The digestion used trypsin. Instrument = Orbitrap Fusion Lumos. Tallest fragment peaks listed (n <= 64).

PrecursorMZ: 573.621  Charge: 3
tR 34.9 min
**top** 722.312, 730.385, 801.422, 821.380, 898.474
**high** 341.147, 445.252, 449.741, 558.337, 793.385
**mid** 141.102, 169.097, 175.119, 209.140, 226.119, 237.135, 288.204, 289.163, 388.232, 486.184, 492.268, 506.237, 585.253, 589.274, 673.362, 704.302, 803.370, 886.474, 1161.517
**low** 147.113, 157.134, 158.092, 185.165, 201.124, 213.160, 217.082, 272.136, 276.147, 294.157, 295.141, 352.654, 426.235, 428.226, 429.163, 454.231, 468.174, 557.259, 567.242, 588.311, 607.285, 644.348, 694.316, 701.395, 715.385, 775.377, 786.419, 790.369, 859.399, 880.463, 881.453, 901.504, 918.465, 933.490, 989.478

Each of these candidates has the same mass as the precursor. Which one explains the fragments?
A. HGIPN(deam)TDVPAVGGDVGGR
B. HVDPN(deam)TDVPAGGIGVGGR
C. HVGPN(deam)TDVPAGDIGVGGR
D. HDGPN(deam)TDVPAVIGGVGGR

Answer: C
Totals of matched b and y ions: 4 for A, 7 for B, 18 for C and 4 for D.

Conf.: 98%
What each peak is:
* 141.102 = PA-CO internal
* 158.092 = y(1)-NH3
* 169.097 = PA internal
* 175.119 = y(1)
* 209.140 = a(2)
* 217.082 = N(deam)T internal
* 226.119 = PAG internal
* 237.135 = b(2)
* 272.136 = y(3)-NH3
* 276.147 = b(3)-H2O
* 289.163 = y(3)
* 294.157 = b(3)
* 295.141 = b(6)-H2O++
* 341.147 = PAGD internal
* 352.654 = b(7)-H2O++
* 388.232 = y(4)
* 428.226 = y(5)-NH3
* 429.163 = PN(deam)TD internal
* 445.252 = y(5)
* 449.741 = y(10)++
* 454.231 = PAGDI internal
* 506.237 = b(5)
* 558.337 = y(6)
* 589.274 = b(6)-H2O
* 607.285 = b(6)
* 673.362 = y(7)
* 694.316 = a(7)
* 704.302 = b(7)-H2O
* 722.312 = b(7)
* 730.385 = y(8)
* 793.385 = a(8)
* 801.422 = y(9)
* 803.370 = b(8)-H2O
* 821.380 = b(8)
* 880.463 = y(10)-H2O
* 881.453 = y(10)-NH3
* 898.474 = y(10)
* 989.478 = b(10)
* 1161.517 = b(12)